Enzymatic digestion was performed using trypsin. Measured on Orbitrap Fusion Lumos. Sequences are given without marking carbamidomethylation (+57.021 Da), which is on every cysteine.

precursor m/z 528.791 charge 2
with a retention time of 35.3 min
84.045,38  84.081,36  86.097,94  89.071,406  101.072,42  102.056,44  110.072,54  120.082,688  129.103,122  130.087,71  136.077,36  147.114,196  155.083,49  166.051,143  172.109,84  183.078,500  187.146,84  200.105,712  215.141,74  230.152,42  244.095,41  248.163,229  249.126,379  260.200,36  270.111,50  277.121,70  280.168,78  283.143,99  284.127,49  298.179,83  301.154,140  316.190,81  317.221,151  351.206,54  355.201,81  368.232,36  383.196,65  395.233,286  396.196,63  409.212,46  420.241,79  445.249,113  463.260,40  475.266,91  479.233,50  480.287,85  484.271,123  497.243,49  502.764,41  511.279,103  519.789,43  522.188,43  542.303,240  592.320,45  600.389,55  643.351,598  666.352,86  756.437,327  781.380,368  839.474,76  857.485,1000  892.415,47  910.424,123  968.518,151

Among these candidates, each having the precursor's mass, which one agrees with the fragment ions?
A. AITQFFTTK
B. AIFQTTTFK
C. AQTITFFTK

C
Count of matched b and y ions: 3 for A, 2 for B and 9 for C.

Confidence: 99%
Peak labels: imm(Q-17) 84.045, imm(K-17) 84.081, imm(L/I) 86.097, imm(Q) 101.072, imm(F) 120.082, y1-18 129.103, y1-17 130.087, y1 147.114, a2 172.109, b2-17 183.078, internal TI-28 187.146, b2 200.105, internal TI 215.141, y2-18 230.152, y2 248.163, internal TF 249.126, b3-18 283.143, b3-17 284.127, internal TIT-18 298.179, b3 301.154, internal TIT 316.190, y3 395.233, internal TFF 396.196, y7-18^2 420.241, internal TITF 463.260, y8-18^2 484.271, internal TFFT 497.243, p-18^2 519.789, y4 542.303, y5 643.351, y6 756.437, y7-18 839.474, y7 857.485, y8-17 968.518
Likely interfering peptide: FEDGEYGIK (2+), giving y2 260.200, b2 277.121, y3 317.221, y4 480.287, y6 666.352, y7 781.380, y8 910.424